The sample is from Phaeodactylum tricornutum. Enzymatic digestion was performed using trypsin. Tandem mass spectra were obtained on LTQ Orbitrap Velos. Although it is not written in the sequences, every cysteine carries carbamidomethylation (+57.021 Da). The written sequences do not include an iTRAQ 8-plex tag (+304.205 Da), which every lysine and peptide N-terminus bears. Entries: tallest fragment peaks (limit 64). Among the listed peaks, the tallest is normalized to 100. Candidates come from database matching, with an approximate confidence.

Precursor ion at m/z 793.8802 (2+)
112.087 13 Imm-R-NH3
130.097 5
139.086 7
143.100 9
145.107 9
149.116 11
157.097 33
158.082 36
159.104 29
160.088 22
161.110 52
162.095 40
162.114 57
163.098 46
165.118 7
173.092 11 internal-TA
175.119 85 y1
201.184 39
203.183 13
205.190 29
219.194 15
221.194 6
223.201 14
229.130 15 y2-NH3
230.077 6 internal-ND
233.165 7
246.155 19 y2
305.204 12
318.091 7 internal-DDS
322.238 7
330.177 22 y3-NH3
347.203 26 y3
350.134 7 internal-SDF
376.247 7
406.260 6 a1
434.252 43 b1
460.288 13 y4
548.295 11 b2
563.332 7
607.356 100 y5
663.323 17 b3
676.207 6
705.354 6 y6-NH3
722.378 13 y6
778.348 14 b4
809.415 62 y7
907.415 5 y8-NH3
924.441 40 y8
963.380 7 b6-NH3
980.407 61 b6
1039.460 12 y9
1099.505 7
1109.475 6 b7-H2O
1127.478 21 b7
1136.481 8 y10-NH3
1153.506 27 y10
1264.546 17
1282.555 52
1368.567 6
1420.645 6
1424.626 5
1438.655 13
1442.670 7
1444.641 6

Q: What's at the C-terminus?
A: The residue is arginine (R).

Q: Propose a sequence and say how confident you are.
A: ENDDSDFITAR
Chance of being right: 0.99
Other contenders: none close

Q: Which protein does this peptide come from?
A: proline--tRNA ligase (PHATRDRAFT_43097, B7FQL7), residues 161 to 171.